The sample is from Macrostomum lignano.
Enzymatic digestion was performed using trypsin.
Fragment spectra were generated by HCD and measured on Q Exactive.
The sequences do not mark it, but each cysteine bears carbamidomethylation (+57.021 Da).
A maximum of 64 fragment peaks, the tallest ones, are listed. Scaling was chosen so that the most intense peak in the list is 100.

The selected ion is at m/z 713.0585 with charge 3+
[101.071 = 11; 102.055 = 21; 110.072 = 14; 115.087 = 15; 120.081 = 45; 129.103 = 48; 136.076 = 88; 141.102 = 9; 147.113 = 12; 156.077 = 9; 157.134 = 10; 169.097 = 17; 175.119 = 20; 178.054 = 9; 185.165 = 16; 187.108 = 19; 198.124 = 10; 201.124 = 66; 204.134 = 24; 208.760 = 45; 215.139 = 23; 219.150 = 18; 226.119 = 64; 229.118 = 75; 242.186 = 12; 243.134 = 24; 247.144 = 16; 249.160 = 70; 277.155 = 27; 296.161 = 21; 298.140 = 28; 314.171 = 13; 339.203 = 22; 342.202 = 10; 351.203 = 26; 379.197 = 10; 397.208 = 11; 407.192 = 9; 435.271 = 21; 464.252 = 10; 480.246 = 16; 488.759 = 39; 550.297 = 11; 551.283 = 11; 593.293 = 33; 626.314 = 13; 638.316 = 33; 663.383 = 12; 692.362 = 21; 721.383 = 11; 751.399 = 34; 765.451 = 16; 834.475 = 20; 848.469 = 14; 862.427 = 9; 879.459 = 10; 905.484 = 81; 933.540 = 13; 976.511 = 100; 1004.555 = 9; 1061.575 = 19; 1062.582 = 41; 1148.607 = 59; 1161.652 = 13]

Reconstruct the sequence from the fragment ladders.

From precursor m/z 713.0585 and charge 3+, the neutral mass comes to 2136.154 Da.

y ions: C-terminus first, starting mass water plus a proton (19.018):
y1 147.113: +128.095 = K
y2 204.134: +57.021 = G
y3 351.203: +147.069 = F
y4 480.246: +129.043 = E
y5 551.283: +71.037 = A
y6 638.316: +87.033 = S
y7 751.399: +113.083 = L/I
y8 879.459: +128.060 = Q
y9 976.511: +97.052 = P
MH+ exceeds the last y ion by 1160.65, corresponding to unidentified residues

b series | from N-terminus | start H+ (1.007):
b2 229.118: +228.111 = a gap (could be D + L/I, or E + V, or M + P, in either order)
b3 342.202: +113.084 = L/I
b ion 765.451: +423.249 = unidentified residues
b ion 933.540: +168.089 = a gap (could be A + P, in either order)
b ion 1062.582: +129.042 = E
b ion 1161.652: +99.070 = V

Sequence with mass gaps: [228.111 Da]L[423.249 Da][168.089 Da]EVPQLSAEFGK. L is written for L/I.

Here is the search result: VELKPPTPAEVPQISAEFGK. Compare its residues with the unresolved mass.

- VE: calculated 228.111, observed 228.111
- KPPT: calculated 423.248, observed 423.249
- PA: calculated 168.090, observed 168.089
Total: 2136.147 Da calculated, 2136.154 Da from the precursor.

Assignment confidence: 99%
Peak annotations: 101.071 is Q immonium, 102.055 is E immonium, 120.081 is F immonium, 129.103 is y1-H2O, 147.113 is y1, 187.108 is y2-NH3, 201.124 is a2, 204.134 is y2, 229.118 is b2, 296.161 is internal PPT, 298.140 is internal PAE, 339.203 is internal PQI, 342.202 is b3, 351.203 is y3, 397.208 is internal PAEV, 464.252 is internal PPTPA, 480.246 is y4, 488.759 is y9^2+, 551.283 is y5, 593.293 is internal PPTPAE, 626.314 is internal PQISAE, 638.316 is y6, 751.399 is y7, 765.451 is b7, 862.427 is y8-NH3, 879.459 is y8, 933.540 is b9, 976.511 is y9, 1062.582 is b10, 1161.652 is b11